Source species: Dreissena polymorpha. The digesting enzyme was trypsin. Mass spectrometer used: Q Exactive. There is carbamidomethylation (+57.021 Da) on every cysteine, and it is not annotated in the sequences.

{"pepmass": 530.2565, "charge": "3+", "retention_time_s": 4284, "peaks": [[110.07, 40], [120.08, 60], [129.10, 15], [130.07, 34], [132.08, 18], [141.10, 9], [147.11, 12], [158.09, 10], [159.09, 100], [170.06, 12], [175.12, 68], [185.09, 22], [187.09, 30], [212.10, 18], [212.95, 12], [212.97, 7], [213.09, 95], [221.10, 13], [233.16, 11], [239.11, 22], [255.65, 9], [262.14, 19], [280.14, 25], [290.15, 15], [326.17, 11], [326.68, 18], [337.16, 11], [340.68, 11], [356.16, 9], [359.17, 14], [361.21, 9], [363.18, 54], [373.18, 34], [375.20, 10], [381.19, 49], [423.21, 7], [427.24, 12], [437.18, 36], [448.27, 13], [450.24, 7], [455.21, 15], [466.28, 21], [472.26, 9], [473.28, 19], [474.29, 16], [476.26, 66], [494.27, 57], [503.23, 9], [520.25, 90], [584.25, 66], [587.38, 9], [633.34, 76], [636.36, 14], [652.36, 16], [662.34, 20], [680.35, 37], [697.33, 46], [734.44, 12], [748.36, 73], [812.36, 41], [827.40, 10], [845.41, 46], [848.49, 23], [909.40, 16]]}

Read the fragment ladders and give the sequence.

Precursor at m/z 530.2565 and 3+, hence neutral mass 1587.748 Da.

The y series is read from the C-terminus and starts from water plus a proton (19.018):
y1 175.12: +156.10 = R
y2 290.15: +115.03 = D
y3 437.18: +147.03 = M(+15.99)
y4 584.25: +147.07 = F
y5 697.33: +113.08 = L/I
y6 812.36: +115.03 = D
End of the y ladder to MH+: 776.39 = an unresolved gap

b-ion ladder, read starting at the N-terminus, from a single proton (1.007):
b ion 280.14: +279.13 = an unresolved gap
b ion 381.19: +101.05 = T
b ion 494.27: +113.08 = L/I
b ion 680.35: +186.08 = W

b 680.35 plus y 812.36 differs from the neutral mass plus two protons by 97.05 = P

Sequence with mass gaps: [279.13]TLWPDLFM[Oxidation]DR. Read L as L or I.

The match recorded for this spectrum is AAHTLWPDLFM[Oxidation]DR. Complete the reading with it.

The gap of 279.13 is AAH, calculated 279.133.
Peptide mass: 1587.750 Da (calculated).

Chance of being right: 0.99
Fragment matches: y1 (175.12), y2 (290.15), y3 (437.18), y4 (584.25), y5 (697.33), y6 (812.36), y7 2+ (455.21), b3 (280.14), b4 (381.19), b5 (494.27), b6 (680.35), b6 2+ (340.68), y1-NH3 (158.09), y3-CH4SO (373.18), y4-CH4SO (520.25), y5-CH4SO (633.34), y6-CH4SO (748.36), y7-CH4SO (845.41), b4-H2O (363.18), b5-H2O (476.26), b6-H2O (662.34), a5 (466.28), a6 (652.36), int. PD-CO (185.09), int. PD (213.09), int. HT-H2O (221.10), int. HT (239.11), int. PDL (326.17), immonium H (110.07), immonium F (120.08), immonium W (159.09)